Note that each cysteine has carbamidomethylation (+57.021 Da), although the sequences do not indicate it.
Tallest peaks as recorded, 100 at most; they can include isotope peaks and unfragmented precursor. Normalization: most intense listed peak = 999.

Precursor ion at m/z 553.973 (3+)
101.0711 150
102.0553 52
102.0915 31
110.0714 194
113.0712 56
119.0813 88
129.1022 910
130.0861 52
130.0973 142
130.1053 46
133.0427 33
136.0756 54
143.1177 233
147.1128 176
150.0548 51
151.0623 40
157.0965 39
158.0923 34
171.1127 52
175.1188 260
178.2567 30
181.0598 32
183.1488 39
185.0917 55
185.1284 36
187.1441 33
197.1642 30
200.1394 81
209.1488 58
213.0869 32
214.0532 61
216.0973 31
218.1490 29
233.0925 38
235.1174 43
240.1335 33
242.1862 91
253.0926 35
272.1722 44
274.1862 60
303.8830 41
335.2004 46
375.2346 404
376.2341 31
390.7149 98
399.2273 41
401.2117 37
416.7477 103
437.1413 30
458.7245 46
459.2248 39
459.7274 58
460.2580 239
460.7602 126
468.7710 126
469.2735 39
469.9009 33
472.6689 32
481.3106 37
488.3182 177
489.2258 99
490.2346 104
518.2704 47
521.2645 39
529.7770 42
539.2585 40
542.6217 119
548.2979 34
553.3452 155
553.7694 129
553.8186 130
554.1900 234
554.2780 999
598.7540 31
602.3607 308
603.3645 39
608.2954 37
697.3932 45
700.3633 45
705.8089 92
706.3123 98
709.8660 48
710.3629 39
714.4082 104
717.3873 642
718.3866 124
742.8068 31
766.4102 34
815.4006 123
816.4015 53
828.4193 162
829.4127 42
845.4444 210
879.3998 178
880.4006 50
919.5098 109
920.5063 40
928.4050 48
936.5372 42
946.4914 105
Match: KLKESQTQDNITVR, probability 0.99
PTMs: none; Theoretical neutral mass: 1658.8951 Da; Cleavages seen: 10 of 13; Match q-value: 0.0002; Organism: Homo sapiens; Order taken from the database: K3-Q6
Assigned peaks:
| m/z | ion |
|---|---|
| 101.0711 | imm(Q) |
| 102.0553 | imm(E) |
| 158.0923 | y1-17 |
| 175.1188 | y1 |
| 242.1862 | b2 |
| 274.1862 | y2 |
| 375.2346 | y3 |
| 376.2341 | y3 isotope |
| 399.2273 | b7-18^2 |
| 481.3106 | b4-18 |
| 488.3182 | y4 |
| 521.2645 | b9-17^2 |
| 529.7770 | b9^2 |
| 548.2979 | parent-17^3 |
| 602.3607 | y5 |
| 603.3645 | y5 isotope |
| 697.3932 | b6-17 |
| 700.3633 | y6-17 |
| 709.8660 | y12^2 |
| 710.3629 | y12^2 isotope |
| 714.4082 | b6 |
| 717.3873 | y6 |
| 718.3866 | y6 isotope |
| 766.4102 | y13^2 |
| 828.4193 | y7-17 |
| 845.4444 | y7 |
| 946.4914 | y8 |

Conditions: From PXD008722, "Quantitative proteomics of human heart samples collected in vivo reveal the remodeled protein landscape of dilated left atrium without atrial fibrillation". The sample material stems from Homo sapiens. Recorded for this sample: material: right atrium biopsy; clinical group: mitral valve regurgitation; fraction: 6. The protein sample was treated with trypsin for digestion. The instrument in this experiment was Q Exactive; ions were fragmented by HCD.